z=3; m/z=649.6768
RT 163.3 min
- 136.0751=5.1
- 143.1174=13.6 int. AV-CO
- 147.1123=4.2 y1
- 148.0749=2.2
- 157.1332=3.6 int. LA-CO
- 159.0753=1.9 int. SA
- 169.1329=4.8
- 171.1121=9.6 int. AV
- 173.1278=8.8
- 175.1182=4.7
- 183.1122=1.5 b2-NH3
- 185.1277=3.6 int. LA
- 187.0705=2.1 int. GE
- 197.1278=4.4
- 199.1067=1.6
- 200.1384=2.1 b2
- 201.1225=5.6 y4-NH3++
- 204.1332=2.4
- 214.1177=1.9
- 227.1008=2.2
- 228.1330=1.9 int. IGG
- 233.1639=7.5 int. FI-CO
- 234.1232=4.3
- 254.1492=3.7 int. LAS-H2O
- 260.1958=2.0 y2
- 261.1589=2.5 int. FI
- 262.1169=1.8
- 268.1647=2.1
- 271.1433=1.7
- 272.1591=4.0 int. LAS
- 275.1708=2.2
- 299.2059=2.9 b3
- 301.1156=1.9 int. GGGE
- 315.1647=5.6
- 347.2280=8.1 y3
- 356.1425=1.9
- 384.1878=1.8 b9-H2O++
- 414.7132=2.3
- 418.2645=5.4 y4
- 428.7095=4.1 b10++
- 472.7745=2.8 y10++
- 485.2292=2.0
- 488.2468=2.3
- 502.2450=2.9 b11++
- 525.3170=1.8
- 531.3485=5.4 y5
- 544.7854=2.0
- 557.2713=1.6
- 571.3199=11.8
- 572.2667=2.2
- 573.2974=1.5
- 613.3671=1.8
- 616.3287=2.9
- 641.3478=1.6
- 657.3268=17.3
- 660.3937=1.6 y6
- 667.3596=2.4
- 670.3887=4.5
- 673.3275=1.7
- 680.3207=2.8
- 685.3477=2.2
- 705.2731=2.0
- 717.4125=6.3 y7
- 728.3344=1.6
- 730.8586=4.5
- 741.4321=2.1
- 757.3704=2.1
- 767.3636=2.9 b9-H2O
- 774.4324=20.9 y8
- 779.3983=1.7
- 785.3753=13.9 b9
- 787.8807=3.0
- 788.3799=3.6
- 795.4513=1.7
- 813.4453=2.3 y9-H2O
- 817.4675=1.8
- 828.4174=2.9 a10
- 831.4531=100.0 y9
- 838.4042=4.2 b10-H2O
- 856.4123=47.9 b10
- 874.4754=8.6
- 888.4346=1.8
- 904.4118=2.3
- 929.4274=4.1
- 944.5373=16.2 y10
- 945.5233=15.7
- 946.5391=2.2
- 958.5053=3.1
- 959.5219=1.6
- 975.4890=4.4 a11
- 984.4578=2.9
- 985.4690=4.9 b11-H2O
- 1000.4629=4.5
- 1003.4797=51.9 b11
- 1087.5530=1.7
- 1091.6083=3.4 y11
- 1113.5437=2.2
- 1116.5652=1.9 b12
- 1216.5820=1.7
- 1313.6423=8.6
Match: KAVSAD(-h2o)SSGAFIGGGELASLK 30%; alternatively KAVS(-h2o)ADSSGAFIGGGELASLK 20%; alternatively KAVSADS(-h2o)SGAFIGGGELASLK 20%; alternatively KAVSADSS(-h2o)GAFIGGGELASLK 20%
Same sequence; the site is what is uncertain.
Measured neutral mass: 1946.009 Da

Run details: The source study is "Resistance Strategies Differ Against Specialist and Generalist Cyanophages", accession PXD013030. Conditions of this sample: organism: Synechococcus; treatment: cyanophage infection. Digestion of the proteins employed trypsin. The fragmentation method was HCD, and the measurements were made on Q Exactive.